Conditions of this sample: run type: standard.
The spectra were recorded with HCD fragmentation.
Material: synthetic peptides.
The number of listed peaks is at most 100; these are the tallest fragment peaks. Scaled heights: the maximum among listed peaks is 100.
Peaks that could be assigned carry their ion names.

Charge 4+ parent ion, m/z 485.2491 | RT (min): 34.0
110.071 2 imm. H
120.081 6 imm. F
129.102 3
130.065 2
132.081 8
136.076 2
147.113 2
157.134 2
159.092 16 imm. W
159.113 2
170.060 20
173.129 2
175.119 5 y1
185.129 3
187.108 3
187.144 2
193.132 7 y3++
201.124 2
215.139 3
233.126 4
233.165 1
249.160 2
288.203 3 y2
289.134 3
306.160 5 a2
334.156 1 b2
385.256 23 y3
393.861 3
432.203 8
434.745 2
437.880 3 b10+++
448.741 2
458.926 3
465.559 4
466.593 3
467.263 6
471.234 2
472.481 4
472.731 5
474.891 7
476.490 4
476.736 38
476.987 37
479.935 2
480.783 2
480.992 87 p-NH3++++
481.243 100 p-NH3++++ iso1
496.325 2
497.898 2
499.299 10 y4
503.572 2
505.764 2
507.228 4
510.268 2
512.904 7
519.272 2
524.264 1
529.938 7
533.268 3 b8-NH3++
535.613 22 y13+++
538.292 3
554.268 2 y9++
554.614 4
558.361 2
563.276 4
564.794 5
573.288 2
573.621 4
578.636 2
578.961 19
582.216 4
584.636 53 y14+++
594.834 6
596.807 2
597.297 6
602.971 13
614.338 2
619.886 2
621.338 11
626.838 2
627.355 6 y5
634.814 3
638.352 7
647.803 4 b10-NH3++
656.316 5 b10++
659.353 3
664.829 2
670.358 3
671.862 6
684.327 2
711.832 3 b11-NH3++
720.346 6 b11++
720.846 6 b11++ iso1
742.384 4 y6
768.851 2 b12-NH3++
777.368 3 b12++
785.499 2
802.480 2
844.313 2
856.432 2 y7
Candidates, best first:
1. WFLRVENHNDQNPLR (0.99)
PTMs: none
Molecular formula: C86H128N28O24
Monoisotopic mass: 1936.9656 Da
Backbone bonds with an ion: 10 of 14
Order not fixed by the main ion series: L3-E6, N7-H8